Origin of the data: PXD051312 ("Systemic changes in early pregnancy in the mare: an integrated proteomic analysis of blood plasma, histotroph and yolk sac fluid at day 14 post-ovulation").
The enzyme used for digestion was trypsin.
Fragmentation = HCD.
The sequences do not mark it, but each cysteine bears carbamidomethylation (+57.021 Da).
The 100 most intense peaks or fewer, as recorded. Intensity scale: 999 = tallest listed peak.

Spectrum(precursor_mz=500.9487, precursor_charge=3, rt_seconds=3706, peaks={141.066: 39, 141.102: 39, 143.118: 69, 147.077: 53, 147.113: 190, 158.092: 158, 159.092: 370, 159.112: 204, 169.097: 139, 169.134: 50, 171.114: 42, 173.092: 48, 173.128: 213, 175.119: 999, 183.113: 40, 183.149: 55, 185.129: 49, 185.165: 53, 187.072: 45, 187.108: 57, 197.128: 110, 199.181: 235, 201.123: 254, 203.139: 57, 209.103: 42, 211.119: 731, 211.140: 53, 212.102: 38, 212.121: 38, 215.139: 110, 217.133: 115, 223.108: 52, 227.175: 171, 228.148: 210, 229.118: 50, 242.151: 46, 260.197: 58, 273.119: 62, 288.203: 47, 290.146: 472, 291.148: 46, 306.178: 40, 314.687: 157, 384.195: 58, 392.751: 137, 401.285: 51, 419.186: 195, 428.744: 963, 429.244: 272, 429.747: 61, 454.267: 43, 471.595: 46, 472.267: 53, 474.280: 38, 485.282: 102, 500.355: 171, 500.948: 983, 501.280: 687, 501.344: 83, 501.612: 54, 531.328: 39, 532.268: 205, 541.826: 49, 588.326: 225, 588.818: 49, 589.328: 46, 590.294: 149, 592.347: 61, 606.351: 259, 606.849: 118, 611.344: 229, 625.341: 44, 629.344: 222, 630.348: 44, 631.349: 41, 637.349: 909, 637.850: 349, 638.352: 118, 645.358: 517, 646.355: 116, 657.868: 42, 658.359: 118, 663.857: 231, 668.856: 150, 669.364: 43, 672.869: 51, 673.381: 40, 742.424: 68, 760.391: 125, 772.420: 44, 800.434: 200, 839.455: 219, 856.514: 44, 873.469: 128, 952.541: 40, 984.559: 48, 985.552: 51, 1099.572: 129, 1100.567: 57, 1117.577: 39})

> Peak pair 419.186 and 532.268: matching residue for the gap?
The residue mass of leucine or isoleucine (L/I) is 113.084, which matches the gap of 113.082.

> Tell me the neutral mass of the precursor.
Mass (neutral) 1499.824 Da, computed as (m/z − 1.00728) × 3.

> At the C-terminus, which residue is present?
R, arginine.

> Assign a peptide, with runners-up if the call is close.
ARPFRLDLLEDR - very strong

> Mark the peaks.
175.119  y1+
500.948  prec+++
428.744  b7++
637.349  y10++
211.119  b2-NH3+
501.280  prec+++ iso1
645.358  y5+
290.146  y2+
637.850  y10++ iso1
429.244  b7++ iso1
606.351  b10++
201.123  internal LD-CO
199.181  internal LL-CO
663.857  b11++
611.344  b5-NH3+
629.344  internal PFRLD
839.455  b7-NH3+
228.148  b2+
532.268  y4+
419.186  y3+
227.175  internal LL
158.092  y1-NH3+
314.687  b5++
873.469  y7+
760.391  y6+
606.849  b10++ iso1
638.352  y10++ iso2
646.355  y5+ iso1
485.282  b8++
742.424  internal PFRLDL
273.119  y2-NH3+
429.747  b7++ iso2
501.612  prec+++ iso2
472.267  b4+
229.118  internal LD
541.826  b9++
588.818  y9++
291.148  y2+ iso1
630.348  internal PFRLD iso1
952.541  b8-NH3+
306.178  b5-NH3++
212.121  b2-NH3+ iso1

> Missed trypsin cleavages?
1; cleavage was missed after R5.